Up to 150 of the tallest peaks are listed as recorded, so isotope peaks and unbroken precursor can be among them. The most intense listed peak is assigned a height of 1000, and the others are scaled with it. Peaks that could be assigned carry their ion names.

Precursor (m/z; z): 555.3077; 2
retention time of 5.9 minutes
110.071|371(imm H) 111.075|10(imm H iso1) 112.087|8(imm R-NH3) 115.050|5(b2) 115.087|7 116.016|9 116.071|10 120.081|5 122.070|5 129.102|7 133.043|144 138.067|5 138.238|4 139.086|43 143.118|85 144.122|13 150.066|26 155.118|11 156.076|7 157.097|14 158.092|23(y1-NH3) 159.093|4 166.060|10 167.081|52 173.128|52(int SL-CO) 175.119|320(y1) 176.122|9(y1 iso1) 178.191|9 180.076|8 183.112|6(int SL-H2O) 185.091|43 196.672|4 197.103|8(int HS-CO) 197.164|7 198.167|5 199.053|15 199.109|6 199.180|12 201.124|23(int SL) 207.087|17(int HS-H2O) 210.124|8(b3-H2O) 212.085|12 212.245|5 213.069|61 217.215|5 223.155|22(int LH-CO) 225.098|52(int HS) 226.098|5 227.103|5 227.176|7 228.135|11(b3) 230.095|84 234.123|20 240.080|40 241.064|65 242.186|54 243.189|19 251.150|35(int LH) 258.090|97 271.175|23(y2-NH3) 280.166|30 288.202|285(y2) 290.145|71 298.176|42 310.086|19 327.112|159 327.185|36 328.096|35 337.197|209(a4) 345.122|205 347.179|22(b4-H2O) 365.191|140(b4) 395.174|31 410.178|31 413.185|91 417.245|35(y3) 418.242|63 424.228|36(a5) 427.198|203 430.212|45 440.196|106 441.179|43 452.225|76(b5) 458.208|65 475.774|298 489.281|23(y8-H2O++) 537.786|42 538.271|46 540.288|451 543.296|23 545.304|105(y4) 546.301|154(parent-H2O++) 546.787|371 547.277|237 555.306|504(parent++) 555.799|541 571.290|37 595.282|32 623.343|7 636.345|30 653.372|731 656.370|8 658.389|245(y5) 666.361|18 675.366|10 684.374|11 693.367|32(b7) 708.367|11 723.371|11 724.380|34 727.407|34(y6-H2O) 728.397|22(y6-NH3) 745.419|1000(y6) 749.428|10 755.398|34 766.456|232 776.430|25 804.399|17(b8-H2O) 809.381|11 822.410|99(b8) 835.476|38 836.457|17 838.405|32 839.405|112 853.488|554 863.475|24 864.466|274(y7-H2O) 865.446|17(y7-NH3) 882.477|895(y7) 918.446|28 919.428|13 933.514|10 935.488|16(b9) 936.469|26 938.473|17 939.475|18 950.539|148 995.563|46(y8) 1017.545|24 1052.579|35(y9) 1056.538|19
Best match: GGLHSLQEIR, 99%
Monoisotopic mass: 1108.5989 Da | Mass error: +1.7 ppm | Share of listed intensity explained: 44% | Cleavages seen: 9 of 9 | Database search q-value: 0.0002 | Neutral mass: 1108.601 Da

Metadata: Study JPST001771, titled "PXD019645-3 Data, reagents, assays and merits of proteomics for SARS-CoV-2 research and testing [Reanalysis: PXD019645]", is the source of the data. The sample: material: cells. The peptides come from proteins digested with trypsin. Tandem mass spectra were obtained on Orbitrap Fusion Lumos.